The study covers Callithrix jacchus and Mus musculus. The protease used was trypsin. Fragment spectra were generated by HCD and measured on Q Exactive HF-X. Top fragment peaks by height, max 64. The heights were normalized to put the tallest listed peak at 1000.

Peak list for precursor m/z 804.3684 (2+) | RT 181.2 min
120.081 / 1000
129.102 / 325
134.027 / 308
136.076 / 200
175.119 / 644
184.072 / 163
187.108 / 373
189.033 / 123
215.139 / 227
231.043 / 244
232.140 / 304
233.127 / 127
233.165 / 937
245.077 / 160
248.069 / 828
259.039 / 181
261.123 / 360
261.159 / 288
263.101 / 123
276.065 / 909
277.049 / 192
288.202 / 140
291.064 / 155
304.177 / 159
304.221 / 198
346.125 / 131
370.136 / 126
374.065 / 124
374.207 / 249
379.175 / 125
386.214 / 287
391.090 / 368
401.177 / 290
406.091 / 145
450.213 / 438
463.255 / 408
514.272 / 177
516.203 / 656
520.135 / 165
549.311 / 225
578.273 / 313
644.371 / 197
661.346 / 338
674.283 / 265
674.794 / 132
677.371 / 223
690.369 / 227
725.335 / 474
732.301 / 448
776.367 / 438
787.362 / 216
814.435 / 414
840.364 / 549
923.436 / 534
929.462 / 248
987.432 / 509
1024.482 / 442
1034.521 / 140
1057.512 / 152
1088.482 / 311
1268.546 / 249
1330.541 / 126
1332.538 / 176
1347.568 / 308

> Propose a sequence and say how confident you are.
FIC[Carboxymethyl]EQDHQNFLR (99%)

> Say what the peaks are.
ion	m/z
y1 +R	175.12
y2 +L	288.20
y4 +NF	549.31
y5 +Q	677.37
y6 +H	814.44
y7 +D	929.46
y8 +Q	1057.51
y10 +C[Carboxymethyl]E	1347.57
y10(2+)	674.28
b2 +FI	261.16
y10-NH3	1330.54
a2	233.17
F immonium	120.08

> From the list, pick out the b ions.
b2.

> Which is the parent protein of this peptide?
Heat shock protein 105 kDa (HSPH1, F7IPT8, Callithrix jacchus), residues 659 to 670.